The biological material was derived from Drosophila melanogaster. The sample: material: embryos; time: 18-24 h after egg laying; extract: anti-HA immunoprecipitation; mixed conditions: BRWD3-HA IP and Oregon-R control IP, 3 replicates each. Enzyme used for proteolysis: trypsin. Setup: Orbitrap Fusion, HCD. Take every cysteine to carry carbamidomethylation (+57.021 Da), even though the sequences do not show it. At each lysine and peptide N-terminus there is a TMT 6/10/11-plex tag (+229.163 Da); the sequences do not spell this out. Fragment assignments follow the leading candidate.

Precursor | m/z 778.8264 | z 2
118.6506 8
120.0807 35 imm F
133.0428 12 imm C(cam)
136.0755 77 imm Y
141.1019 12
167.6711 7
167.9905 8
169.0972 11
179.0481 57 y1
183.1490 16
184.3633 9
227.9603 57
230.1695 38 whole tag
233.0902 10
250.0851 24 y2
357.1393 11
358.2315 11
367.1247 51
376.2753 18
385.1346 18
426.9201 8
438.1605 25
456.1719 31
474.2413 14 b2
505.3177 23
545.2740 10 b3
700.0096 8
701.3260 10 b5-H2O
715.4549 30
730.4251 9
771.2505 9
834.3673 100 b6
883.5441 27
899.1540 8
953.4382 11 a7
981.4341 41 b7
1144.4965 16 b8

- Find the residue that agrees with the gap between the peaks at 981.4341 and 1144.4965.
  The interval measures 163.0624 and matches tyrosine (Y), residue mass 163.0633.

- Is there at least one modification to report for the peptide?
  No, none.

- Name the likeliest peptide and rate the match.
  EDASSDFYYAC, probability 99%